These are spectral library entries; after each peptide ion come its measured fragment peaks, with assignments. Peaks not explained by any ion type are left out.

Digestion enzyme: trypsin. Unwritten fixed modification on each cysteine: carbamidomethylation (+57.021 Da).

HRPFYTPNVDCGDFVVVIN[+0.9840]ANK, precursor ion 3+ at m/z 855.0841
	(447.220 999) "y4"
	(758.443 765) "y7"
	(294.167 760) "b2"
	(560.302 730) "y5"
	(659.372 530) "y6"
	(332.192 520) "y3"
	(802.397 451) "b6"
	(315.166 423) "y3-NH3"
	(857.506 419) "y8"
	(261.156 383) "y2"
	(212.103 339) "int. PN"
	(784.387 297) "b6-H2O"
	(1004.585 270) "y9"
	(1013.496 259) "b8"
	(1228.602 253) "b10 13C"
	(1227.600 248) "b10"
	(1451.682 215) "y13"
	(277.140 155) "b2-NH3"
	(701.352 154) "b5"
	(426.199 153) "int. PNVD"
	(244.129 117) "y2-NH3"
	(1176.624 117) "y11"
	(333.086 95) "int. DCG"
	(538.289 80) "b4"
	(219.149 73) "int. FV-CO"
	(430.192 70) "y4-NH3"
	(247.145 63) "int. FV"
Assignment confidence: 99%